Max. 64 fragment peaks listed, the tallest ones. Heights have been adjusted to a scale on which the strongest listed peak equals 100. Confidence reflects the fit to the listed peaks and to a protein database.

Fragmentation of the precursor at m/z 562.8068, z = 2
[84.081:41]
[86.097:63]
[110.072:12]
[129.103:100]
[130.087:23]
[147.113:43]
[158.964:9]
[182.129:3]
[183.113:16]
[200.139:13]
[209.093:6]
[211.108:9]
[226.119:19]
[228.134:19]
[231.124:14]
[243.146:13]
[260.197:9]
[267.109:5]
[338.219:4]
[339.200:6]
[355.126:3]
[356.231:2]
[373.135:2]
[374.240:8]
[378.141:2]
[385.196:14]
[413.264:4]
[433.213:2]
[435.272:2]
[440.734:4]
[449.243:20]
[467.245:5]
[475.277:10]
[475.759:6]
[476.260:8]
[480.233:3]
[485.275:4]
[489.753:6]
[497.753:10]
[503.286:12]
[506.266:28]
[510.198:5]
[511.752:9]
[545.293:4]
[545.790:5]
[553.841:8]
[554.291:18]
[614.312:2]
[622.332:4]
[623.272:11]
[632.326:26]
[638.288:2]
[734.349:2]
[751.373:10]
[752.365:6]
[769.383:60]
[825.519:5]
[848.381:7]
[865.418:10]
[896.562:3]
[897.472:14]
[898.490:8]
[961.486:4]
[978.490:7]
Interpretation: LNKHEENLK [very strong]
Modifications: none | Chemical formula: C48H81N15O16 | Precursor error: +0.4 ppm | Explained intensity: 80% | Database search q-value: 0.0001 | Protein match: Large ribosomal subunit protein uL29 (RPL35, P42766) | Position in protein: 95-103 | Order not shown by the fragments: none
Annotated peaks: 84.081 [Imm-K-NH3], 86.097 [Imm-L/I], 110.072 [Imm-H], 129.103 [y1-H2O], 130.087 [y1-NH3], 147.113 [y1], 200.139 [a2], 211.108 [b2-NH3], 228.134 [b2], 243.146 [int. NK], 260.197 [y2], 267.109 [int. HE], 338.219 [b3-H2O], 339.200 [b3-NH3], 355.126 [int. EEN-H2O], 356.231 [b3], 373.135 [int. EEN], 374.240 [y3], 385.196 [y6 2+], 433.213 [b7 2+], 440.734 [y7-NH3 2+], 449.243 [y7 2+], 475.277 [b4-H2O], 476.260 [b4-NH3], 485.275 [y4-H2O], 489.753 [b8 2+], 497.753 [y8-NH3 2+], 503.286 [y4], 506.266 [y8 2+], 510.198 [int. HEEN], 554.291 [precursor-NH3 2+], 614.312 [y5-H2O], 622.332 [b5], 632.326 [y5], 734.349 [b6-NH3], 751.373 [b6], 752.365 [y6-NH3], 769.383 [y6], 865.418 [b7], 897.472 [y7]

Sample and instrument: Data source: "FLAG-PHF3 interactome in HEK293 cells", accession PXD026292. This sample is of Homo sapiens origin. Sample details: strain: HEK293T; material: cells (anti-FLAG immunoprecipitate); treatment: empty vector control; time: 48 h after transfection; extract: glycine eluate, trypsin digest. The peptides come from proteins digested with trypsin. MS instrument: Q Exactive | fragmentation: HCD.